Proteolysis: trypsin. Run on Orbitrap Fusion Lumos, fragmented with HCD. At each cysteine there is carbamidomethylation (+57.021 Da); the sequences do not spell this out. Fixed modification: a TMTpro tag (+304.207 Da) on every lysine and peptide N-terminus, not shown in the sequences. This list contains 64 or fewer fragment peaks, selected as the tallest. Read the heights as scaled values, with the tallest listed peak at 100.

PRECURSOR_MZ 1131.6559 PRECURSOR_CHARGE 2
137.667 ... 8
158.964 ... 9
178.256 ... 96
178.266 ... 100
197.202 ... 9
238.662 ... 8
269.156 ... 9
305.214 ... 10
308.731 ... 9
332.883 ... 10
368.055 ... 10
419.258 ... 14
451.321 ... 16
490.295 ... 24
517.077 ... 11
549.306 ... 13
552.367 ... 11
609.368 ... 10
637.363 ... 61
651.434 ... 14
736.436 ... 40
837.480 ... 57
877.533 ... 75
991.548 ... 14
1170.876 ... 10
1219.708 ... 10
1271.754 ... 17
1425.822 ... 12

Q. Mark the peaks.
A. 451.32 [y1], 552.37 [y2], 651.43 [y3], 877.53 [y5], 1271.75 [y9], 1425.82 [y11], 419.26 [b1], 490.30 [b2], 637.36 [b3], 736.44 [b4], 837.48 [b5], 991.55 [b7], 609.37 [a3], 549.31 [internal PGPPSI], 305.21 [cleaved tag]

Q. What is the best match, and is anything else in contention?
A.
#1 NAFVTPGPPSIPEVTK, high